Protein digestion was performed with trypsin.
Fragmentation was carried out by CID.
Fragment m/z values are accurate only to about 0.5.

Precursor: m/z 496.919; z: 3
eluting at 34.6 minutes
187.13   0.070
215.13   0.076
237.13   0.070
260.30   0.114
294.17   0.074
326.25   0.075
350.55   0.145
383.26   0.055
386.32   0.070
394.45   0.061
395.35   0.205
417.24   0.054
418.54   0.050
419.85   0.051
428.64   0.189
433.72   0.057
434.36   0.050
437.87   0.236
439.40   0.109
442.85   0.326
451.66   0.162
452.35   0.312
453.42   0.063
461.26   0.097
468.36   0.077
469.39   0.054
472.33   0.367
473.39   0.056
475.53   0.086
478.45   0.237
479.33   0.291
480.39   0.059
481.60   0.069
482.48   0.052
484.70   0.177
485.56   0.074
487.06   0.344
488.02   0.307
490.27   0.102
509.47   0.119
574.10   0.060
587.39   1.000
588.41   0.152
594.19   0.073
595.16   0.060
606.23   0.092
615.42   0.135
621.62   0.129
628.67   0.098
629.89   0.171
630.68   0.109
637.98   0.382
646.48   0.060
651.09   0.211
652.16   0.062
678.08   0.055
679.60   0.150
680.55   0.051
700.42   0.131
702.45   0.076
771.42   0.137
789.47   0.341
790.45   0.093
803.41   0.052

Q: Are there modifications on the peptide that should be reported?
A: No modification to report.

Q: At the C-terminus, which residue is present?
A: Lysine (K)

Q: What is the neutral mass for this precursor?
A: Mass (neutral) 1487.735 Da, computed as (m/z − 1.00728) × 3.

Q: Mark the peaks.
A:
* 187.13 = a2
* 215.13 = b2
* 260.30 = y2
* 326.25 = b3-NH3
* 394.45 = y7++
* 395.35 = b7++
* 442.85 = b8-H2O++ or y8-H2O++
* 451.66 = y8++ or b8++
* 472.33 = y4 or b4
* 509.47 = y9++ or b9++
* 587.39 = y5 or b5
* 615.42 = b11++
* 637.98 = y11++
* 700.42 = y6
* 702.45 = b6
* 771.42 = b7-H2O
* 789.47 = b7
* 790.45 = b7 isotope

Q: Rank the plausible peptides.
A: TLKEDDSIDPDIK, 0.99

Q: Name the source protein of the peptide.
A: Metal-dependent carboxypeptidase (SAMN02745229_03509, A0A1M6DD44, Butyrivibrio fibrisolvens), residues 69 to 81.

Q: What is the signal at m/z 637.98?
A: The ion y11++ accounts for m/z 637.98: the last 11 residues (KEDDSIDPDIK), charge 2+.

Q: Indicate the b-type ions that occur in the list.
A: b2, b6, b7 and b11.